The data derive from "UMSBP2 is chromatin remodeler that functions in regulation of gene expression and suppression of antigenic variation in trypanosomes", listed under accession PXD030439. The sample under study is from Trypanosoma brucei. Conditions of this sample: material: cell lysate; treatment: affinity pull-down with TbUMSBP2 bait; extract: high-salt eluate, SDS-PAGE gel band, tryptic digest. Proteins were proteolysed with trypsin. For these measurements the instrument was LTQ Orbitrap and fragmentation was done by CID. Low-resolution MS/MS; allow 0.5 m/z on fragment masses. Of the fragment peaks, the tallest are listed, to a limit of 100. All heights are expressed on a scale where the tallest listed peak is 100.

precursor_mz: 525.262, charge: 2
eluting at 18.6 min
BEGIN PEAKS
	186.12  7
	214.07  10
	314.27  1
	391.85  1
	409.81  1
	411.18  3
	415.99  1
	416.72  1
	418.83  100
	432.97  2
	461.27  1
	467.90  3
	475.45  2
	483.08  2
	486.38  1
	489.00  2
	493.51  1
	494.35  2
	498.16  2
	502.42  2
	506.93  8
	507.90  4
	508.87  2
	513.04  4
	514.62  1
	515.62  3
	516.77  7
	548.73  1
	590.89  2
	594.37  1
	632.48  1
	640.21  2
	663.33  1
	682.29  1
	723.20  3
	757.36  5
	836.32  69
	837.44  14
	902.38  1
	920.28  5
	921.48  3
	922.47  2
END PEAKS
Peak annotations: {"640.21": "y5", "836.32": "y7 +PV", "418.83": "y7++", "214.07": "b2 +NV", "186.12": "a2", "837.44": "y7 isotope"}
Candidate: NVPVVM(ox)C(cam)SK
Estimated probability: 0.80
Runners-up: something unlisted, 0.20